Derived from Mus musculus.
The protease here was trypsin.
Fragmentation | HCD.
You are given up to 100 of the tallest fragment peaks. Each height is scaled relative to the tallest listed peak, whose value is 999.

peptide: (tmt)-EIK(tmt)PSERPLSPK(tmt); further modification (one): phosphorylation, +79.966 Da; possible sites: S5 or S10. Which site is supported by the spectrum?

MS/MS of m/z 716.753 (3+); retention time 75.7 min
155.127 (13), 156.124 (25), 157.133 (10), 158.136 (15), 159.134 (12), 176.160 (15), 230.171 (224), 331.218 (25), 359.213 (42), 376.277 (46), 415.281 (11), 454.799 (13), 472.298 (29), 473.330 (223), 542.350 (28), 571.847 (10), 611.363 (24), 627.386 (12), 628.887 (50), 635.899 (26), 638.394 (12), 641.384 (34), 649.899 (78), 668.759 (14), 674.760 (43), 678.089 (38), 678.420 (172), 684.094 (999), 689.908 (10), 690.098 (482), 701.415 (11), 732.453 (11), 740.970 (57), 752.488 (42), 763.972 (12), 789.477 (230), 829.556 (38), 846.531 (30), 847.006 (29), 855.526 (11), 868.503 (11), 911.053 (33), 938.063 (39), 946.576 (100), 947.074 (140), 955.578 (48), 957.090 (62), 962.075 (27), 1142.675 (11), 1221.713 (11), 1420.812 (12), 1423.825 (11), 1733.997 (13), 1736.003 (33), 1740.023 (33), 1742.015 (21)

The location is S10: (tmt)-EIK(tmt)PSERPLS(ph)PK(tmt). b6²⁺ at 571.847, b7²⁺ at 649.899 and b6 at 1142.675 can be explained by S10 but not by S5.

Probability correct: 99%
Fragment matches: 230.171 cleaved tag | 331.218 a1 | 359.213 b1 | 376.277 y1 | 415.281 b3²⁺ | 454.799 b4-H2O²⁺ | 472.298 b2 | 473.330 y2 | 542.350 y3-H3PO4 | 571.847 b6²⁺ | 611.363 y9-H3PO4²⁺ | 641.384 b7-NH3²⁺ | 649.899 b7²⁺ | 684.094 precursor-H3PO4³⁺ | 689.908 b8-NH3²⁺ | 752.488 y5-H3PO4 | 789.477 b10-H3PO4²⁺ | 829.556 b3 | 846.531 y11-H3PO4²⁺ | 1142.675 b6 | 1221.713 y9-H3PO4